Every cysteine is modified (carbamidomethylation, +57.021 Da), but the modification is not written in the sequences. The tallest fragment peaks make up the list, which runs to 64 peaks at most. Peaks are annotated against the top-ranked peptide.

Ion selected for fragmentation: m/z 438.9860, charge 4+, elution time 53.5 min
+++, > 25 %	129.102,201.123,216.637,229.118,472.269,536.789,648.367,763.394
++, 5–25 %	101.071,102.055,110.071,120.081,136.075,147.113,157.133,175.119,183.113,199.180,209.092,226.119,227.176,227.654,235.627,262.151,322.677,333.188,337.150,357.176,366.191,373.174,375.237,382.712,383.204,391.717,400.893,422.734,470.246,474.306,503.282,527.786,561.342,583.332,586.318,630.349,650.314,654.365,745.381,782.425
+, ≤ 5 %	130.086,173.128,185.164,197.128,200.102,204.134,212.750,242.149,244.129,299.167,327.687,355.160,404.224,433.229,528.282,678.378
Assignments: 175.12 y1, 333.19 y3, 470.25 y4, 235.63 y4^2+, 583.33 y5, 654.37 y6, 327.69 y6^2+, 782.43 y7, 391.72 y7^2+, 129.10 b2^2+, 382.71 y7-H2O^2+, 383.20 y7-NH3^2+, 299.17 b5-NH3^2+, 745.38 b13-H2O^2+, 357.18 internal-DIQ, 101.07 immonium Q, 102.06 immonium E, 110.07 immonium H
Proposed peptides:
  KKELDEDIQAIHSAR (secure)
PTMs: none | Monoisotopic mass: 1751.9166 Da | Cleavages seen: 7 of 14 | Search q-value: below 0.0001 | Protein match: Envoplakin (Evpl, Q9D952) | Position in protein: 887-901
Likely interfering peptide: IDSSVLSR, 2+, precursor 438.74. Ions: 229.12 b2, 262.15 y2, 375.24 y3, 474.31 y4, 648.37 y6, 763.39 y7

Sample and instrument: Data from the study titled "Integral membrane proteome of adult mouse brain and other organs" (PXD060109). The material is from Mus musculus. Experimental condition: genotype: wild type; material: bladder; extract: integral membrane fraction (carbonate-extracted); time: adult. Digestion of the proteins employed trypsin.